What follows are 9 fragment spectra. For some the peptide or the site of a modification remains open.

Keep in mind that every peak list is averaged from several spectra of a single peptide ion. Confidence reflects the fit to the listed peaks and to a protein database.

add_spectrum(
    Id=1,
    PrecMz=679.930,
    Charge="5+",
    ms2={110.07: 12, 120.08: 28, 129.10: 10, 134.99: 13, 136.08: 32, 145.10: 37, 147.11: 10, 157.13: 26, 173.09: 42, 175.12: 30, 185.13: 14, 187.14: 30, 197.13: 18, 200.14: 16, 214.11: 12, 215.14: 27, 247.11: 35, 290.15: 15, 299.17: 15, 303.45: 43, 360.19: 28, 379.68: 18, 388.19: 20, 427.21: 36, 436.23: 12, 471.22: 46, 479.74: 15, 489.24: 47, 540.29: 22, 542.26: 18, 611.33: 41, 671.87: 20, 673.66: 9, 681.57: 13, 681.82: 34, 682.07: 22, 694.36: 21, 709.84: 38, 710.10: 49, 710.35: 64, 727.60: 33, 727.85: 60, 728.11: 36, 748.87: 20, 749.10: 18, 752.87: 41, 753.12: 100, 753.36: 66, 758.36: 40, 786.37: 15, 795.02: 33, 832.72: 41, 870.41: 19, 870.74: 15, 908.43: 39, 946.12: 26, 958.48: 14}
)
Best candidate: Q(pyro)YITALNIIHYMHDKYSYEASLM(ox)ALHDR
Certainty: 99%
Protein match: Formate acetyltransferase 1 (pflB, P09373)
Taxon: Escherichia coli
Ion assignments: {"110.07": "Imm-H", "136.08": "Imm-Y", "145.10": "int TA-CO", "157.13": "int AL-CO", "173.09": "int TA", "175.12": "y1", "185.13": "int AL", "187.14": "int IT-CO", "197.13": "int IT-H2O", "214.11": "y3 2+", "215.14": "int IT", "247.11": "a2", "290.15": "y2", "299.17": "int ALN", "360.19": "a3", "379.68": "y6 2+", "388.19": "b3", "427.21": "y3", "436.23": "y7 2+", "471.22": "b4-H2O", "479.74": "y8 2+", "489.24": "b4", "540.29": "y4", "542.26": "b5-H2O", "611.33": "y5", "694.36": "y6-CH4SO", "758.36": "y6", "786.37": "y13 2+", "795.02": "y19 3+", "832.72": "y20 3+", "870.41": "y21 3+", "870.74": "y21 3+ isotope", "908.43": "y22 3+", "946.12": "y23 3+", "958.48": "y8"}

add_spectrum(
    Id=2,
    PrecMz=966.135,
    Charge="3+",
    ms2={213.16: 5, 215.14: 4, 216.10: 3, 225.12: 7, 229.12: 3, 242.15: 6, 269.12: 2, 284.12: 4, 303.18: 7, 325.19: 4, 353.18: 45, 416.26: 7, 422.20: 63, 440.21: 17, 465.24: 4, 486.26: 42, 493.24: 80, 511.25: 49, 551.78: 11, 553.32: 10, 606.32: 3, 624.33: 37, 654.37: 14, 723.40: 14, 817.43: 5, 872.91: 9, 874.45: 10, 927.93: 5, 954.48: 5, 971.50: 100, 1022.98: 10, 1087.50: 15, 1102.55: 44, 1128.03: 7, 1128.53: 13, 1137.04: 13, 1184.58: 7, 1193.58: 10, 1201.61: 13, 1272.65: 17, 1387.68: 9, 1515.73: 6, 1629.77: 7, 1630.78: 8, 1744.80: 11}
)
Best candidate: Q(pyro)LQSALVETAQN(deam)NQDAVMPGYTHLQR
Certainty: 50%
Runners-up: Q(pyro)LQSALVETAQNN(deam)QDAVMPGYTHLQR (50%)
The site of the modification is ambiguous.
Protein match: Argininosuccinate lyase (argH, P11447)
Taxon: Escherichia coli
Ion assignments, assuming the first: {"213.16": "int LV", "216.10": "int QS", "225.12": "b2", "229.12": "int VE", "242.15": "int LQ", "303.18": "y2", "325.19": "a3", "353.18": "b3", "416.26": "y3", "422.20": "b4-H2O", "440.21": "b4", "486.26": "y8 2+", "493.24": "b5-H2O", "511.25": "b5", "551.78": "y9 2+", "553.32": "y4", "606.32": "b6-H2O", "624.33": "b6", "654.37": "y5", "723.40": "b7", "817.43": "y6", "872.91": "y15 2+", "874.45": "y7", "927.93": "y16-H2O 2+", "954.48": "y8-NH3", "971.50": "y8", "1022.98": "y18 2+", "1087.50": "y19 2+", "1102.55": "y9", "1128.03": "y20-H2O 2+", "1128.53": "y20-H2O 2+ isotope", "1137.04": "y20 2+", "1184.58": "y10-NH3", "1193.58": "y21 2+", "1201.61": "y10", "1272.65": "y11", "1387.68": "y12", "1515.73": "y13", "1629.77": "y14", "1630.78": "y14 isotope", "1744.80": "y15"}

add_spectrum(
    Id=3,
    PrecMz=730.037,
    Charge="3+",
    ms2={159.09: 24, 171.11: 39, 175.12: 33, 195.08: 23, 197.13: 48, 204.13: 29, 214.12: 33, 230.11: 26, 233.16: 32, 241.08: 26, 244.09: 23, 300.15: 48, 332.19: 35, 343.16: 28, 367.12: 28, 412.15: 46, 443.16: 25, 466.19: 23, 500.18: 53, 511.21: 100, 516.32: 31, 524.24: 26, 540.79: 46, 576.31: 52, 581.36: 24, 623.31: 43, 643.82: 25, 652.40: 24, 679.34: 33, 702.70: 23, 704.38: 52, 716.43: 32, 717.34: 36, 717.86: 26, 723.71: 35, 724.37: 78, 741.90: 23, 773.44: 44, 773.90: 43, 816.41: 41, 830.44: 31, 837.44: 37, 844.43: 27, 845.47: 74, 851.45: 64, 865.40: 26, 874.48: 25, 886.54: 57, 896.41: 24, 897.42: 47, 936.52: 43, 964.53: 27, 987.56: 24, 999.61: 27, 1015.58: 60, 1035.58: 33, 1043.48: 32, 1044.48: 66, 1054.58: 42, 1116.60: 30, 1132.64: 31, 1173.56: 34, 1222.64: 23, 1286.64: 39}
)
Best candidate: QEGN(deam)VILFIDELHTM(ox)VGAGK
Certainty: 90%
Protein match: Chaperone protein ClpB (clpB, P63284)
Taxon: Escherichia coli
Ion assignments: {"204.13": "y2", "230.11": "a2", "241.08": "b2-NH3", "332.19": "y4", "412.15": "b4-H2O", "511.21": "b5-H2O", "643.82": "y12 2+", "679.34": "y7", "724.37": "precursor-NH3 3+", "741.90": "y14-CH4SO 2+", "773.90": "y14 2+", "816.41": "y8", "830.44": "y15 2+", "1173.56": "y11", "1222.64": "y12-CH4SO", "1286.64": "y12"}

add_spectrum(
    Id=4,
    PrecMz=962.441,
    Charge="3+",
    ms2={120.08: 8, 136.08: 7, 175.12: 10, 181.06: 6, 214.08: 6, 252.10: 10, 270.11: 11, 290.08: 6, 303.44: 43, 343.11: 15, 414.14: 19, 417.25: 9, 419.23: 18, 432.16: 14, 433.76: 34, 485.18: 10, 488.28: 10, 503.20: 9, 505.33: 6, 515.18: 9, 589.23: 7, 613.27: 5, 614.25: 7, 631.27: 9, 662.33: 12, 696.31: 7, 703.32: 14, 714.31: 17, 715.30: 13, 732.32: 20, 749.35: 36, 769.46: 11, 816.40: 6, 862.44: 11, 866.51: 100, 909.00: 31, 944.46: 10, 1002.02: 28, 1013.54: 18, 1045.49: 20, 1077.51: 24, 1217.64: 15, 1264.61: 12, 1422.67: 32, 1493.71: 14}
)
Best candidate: QGGSSDVTPN(deam)GFSAM(ox)NTGFM(ox)PPLAAIER
Certainty: 75%
Runners-up: QGGSSDVTPNGFSAM(ox)N(deam)TGFM(ox)PPLAAIER (10%)
The site of the modification is ambiguous.
Ion assignments, assuming the first: {"120.08": "Imm-F", "175.12": "y1", "270.11": "int PN(deam)G", "417.25": "y3", "433.76": "y8 2+", "488.28": "y4", "515.18": "b6-NH3", "631.27": "b7", "714.31": "b8-H2O", "715.30": "b8-NH3", "732.32": "b8", "769.46": "y7", "866.51": "y8", "1013.54": "y9", "1077.51": "y20 2+", "1217.64": "y11"}

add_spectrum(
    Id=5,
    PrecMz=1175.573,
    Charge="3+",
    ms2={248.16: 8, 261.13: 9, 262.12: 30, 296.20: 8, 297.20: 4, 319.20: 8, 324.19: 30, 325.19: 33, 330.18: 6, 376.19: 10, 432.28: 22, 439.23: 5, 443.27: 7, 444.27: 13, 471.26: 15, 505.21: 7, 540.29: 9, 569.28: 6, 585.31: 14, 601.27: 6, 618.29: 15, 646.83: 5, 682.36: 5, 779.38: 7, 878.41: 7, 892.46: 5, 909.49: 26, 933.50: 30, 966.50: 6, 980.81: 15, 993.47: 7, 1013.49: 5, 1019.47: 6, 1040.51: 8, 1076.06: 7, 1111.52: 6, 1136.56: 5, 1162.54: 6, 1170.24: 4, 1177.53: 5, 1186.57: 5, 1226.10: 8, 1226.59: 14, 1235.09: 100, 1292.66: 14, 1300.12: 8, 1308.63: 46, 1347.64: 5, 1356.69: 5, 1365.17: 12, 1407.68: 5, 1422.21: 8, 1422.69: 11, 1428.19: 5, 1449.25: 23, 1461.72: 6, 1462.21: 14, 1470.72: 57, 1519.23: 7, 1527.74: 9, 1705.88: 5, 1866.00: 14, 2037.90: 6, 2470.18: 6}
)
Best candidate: Q(pyro)VIFNPNLFPYENMEGKIDRPEEYADIATK
Certainty: 99%
Protein match: UPF0227 protein YcfP (ycfP, P0A8E1)
Taxon: Escherichia coli
Ion assignments: {"248.16": "y2", "261.13": "int PY", "262.12": "int FN", "296.20": "a3", "319.20": "y3", "324.19": "b3", "325.19": "int PNL", "432.28": "y4", "439.23": "int NPNL", "443.27": "a4", "471.26": "b4", "585.31": "b5", "646.83": "y11 2+", "682.36": "b6", "779.38": "b7-NH3", "892.46": "b8-NH3", "909.49": "b8", "1040.51": "y18 2+", "1136.56": "y10", "1186.57": "y20 2+", "1226.10": "y21-H2O 2+", "1226.59": "y21-NH3 2+", "1235.09": "y21 2+", "1292.66": "y11", "1300.12": "y22-NH3 2+", "1308.63": "y22 2+", "1365.17": "y23 2+", "1407.68": "y12", "1461.72": "y25-H2O 2+", "1462.21": "y25-NH3 2+", "1470.72": "y25 2+", "1519.23": "y26-NH3 2+", "1527.74": "y26 2+", "1705.88": "y15"}

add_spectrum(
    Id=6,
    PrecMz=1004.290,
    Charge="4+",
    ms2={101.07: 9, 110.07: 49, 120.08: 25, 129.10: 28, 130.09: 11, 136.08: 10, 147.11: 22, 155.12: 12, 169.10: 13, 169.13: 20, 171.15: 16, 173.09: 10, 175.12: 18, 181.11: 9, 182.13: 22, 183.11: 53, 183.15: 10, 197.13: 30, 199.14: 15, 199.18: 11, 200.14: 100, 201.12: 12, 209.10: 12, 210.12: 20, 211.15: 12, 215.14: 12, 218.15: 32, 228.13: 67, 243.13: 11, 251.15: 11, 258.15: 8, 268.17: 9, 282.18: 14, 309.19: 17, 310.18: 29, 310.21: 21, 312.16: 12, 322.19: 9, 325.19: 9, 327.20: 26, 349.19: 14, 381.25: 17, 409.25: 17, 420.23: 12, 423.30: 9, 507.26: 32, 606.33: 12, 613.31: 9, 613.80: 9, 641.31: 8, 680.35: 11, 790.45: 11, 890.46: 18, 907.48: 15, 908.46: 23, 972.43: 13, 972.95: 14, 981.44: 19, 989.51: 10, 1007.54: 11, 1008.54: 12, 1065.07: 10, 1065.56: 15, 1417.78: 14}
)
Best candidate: QVVVETAANLHAPVIIAGTPGTFTHAGTEN(deam)LLALVSAMAK
Certainty: 45%
Runners-up: QVVVETAAN(deam)LHAPVIIAGTPGTFTHAGTENLLALVSAMAK (45%)
The site of the modification is ambiguous.
Protein match: D-tagatose-1,6-bisphosphate aldolase subunit GatY (gatY, P0C8J6)
Taxon: Escherichia coli
Ion assignments, assuming the first: {"101.07": "a1", "110.07": "Imm-H", "120.08": "Imm-F", "129.10": "y1-H2O", "130.09": "y1-NH3", "147.11": "y1", "169.10": "int AP", "169.13": "int PV-CO", "171.15": "int VV-CO", "173.09": "int TA", "181.11": "int HA-CO", "197.13": "int PV", "199.14": "int VV", "200.14": "a2", "201.12": "y2-NH3", "209.10": "int HA", "210.12": "b2-H2O", "218.15": "y2", "228.13": "b2", "251.15": "int LH", "258.15": "int VSA", "268.17": "int APV", "309.19": "b3-H2O", "310.18": "b3-NH3", "310.21": "int PVI", "322.19": "int LHA", "327.20": "b3", "349.19": "y3", "381.25": "int APVI", "409.25": "b4-NH3", "420.23": "y4", "423.30": "int PVII", "507.26": "y5", "606.33": "y6", "641.31": "int PGTFTH", "790.45": "y8", "1008.54": "b10-NH3", "1065.56": "y21 2+"}

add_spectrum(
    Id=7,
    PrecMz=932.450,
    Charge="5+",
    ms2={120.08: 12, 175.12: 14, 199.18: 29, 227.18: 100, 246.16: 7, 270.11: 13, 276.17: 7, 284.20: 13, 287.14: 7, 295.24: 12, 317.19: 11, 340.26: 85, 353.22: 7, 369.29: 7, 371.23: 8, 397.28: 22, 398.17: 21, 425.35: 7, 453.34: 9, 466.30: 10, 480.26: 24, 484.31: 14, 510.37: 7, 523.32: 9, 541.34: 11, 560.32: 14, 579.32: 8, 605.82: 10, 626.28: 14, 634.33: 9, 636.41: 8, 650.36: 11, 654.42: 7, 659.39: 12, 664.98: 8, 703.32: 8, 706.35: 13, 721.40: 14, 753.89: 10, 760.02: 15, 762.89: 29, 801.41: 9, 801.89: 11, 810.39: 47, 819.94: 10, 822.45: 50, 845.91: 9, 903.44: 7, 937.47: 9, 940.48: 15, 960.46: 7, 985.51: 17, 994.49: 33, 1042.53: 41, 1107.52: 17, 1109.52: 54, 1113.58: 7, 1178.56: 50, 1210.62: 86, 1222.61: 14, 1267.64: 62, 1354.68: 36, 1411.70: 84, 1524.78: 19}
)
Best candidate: Q(pyro)AFHDASFM(ox)LRPAHQQQVADILC(cam)DPEASENDKYVALQFLR
Certainty: 60%
Ion assignments: {"120.08": "Imm-F", "175.12": "y1", "659.39": "y5-NH3", "664.98": "b17 3+", "760.02": "b20 3+", "940.48": "y16 2+"}

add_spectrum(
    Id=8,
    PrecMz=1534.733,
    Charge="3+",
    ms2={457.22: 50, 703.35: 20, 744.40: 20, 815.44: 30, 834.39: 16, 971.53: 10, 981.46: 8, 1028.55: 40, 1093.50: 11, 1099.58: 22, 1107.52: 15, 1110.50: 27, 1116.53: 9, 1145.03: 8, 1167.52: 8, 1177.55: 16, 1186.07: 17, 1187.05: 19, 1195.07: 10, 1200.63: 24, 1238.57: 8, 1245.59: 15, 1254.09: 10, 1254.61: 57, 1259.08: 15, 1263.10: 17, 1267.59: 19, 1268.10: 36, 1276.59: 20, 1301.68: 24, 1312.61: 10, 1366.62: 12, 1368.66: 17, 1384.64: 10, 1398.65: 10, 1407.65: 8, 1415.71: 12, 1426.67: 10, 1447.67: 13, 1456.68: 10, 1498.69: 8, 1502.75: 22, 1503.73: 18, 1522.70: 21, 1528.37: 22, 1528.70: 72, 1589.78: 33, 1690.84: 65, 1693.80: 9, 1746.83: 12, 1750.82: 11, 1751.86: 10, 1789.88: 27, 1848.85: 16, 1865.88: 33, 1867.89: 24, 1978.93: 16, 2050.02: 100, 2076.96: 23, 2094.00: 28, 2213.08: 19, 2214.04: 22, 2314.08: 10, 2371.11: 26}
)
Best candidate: QRGDFVMFEGAQ(deam)GTLLDIDHGTYPYVTSSNTTAGGVATGSGLGPR
Certainty: 85%
Runners-up: QRGDFVMFEGAQGTLLDIDHGTYPYVTSSN(deam)TTAGGVATGSGLGPR (10%)
The site of the modification is ambiguous.
Protein match: Adenylosuccinate synthetase (purA, P0A7D4)
Taxon: Escherichia coli
Ion assignments, assuming the first: {"457.22": "b4", "703.35": "b6", "744.40": "y8", "815.44": "y9", "834.39": "b7", "971.53": "y11", "981.46": "b8", "1028.55": "y12", "1099.58": "y13", "1107.52": "b20-H2O 2+", "1110.50": "b9", "1116.53": "b20 2+", "1145.03": "b21 2+", "1167.52": "b10", "1177.55": "y25-NH3 2+", "1186.07": "y25 2+", "1187.05": "b22-NH3 2+", "1200.63": "y14", "1238.57": "b11", "1245.59": "y26-H2O 2+", "1254.61": "y26 2+", "1268.10": "b23-H2O 2+", "1301.68": "y15", "1368.66": "y28 2+", "1415.71": "y16", "1447.67": "b26-H2O 2+", "1456.68": "b26 2+", "1498.69": "b27-NH3 2+", "1502.75": "y17", "1503.73": "y17 isotope", "1528.70": "precursor-H2O 3+", "1589.78": "y18", "1690.84": "y19", "1746.83": "y36 2+", "1751.86": "b16", "1789.88": "y20", "1848.85": "b17-H2O", "2050.02": "y22", "2076.96": "b19-H2O", "2213.08": "y23", "2214.04": "b20-H2O", "2371.11": "y25"}

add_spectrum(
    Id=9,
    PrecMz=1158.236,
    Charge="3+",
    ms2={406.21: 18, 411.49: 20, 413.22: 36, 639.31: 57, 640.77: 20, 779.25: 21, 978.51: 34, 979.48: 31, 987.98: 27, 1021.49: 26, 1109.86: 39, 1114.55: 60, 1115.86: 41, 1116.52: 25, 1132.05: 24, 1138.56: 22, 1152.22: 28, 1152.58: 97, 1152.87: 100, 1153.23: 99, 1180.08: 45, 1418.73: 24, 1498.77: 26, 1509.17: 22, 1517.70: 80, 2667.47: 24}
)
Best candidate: Q(pyro)LSFFWRPEEVDVSRDRIDYQALPEHEK
Certainty: 60%
Ion assignments: {"413.22": "y3", "639.31": "y5", "978.51": "y16 2+", "987.98": "b16 2+", "1114.55": "y9", "1152.22": "precursor-H2O 3+", "1180.08": "b19 2+", "1498.77": "y12", "1517.70": "b12"}

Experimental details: Source species: Escherichia coli. Fragmented using HCD.